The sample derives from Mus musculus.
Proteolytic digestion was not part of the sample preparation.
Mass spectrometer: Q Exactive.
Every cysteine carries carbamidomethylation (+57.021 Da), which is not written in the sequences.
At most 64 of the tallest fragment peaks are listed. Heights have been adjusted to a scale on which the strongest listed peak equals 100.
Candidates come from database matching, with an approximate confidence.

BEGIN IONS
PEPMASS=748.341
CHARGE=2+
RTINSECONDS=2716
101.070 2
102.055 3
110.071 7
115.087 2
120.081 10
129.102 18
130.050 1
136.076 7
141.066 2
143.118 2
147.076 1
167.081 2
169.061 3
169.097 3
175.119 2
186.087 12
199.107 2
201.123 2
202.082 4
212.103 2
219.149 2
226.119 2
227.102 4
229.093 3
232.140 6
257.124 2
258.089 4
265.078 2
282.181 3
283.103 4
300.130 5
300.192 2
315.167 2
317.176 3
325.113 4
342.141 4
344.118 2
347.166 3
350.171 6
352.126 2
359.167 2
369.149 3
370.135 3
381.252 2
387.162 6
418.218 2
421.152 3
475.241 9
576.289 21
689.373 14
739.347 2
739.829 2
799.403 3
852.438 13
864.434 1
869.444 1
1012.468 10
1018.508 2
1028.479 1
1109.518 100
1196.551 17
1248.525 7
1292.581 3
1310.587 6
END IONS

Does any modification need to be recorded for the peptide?
No, none to report.

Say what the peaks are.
{"imm(Y)": 136.076, "b2-NH3": 169.061, "y1": 175.119, "b2": 186.087, "internal NS": 202.082, "internal NN": 229.093, "y2": 232.140, "internal PC": 258.089, "b3-NH3": 283.103, "b3": 300.130, "a4": 359.167, "b4-H2O": 369.149, "b4-NH3": 370.135, "b4": 387.162, "y3": 418.218, "internal PCY": 421.152, "y4": 475.241, "y5": 576.289, "y6": 689.373, "prec-NH3^2": 739.829, "y7": 852.438, "y8": 1012.468, "y9": 1109.518, "y10": 1196.551, "y11-H2O": 1292.581, "y11": 1310.587}

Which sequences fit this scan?
1. ANNSPCYITGWGR: confident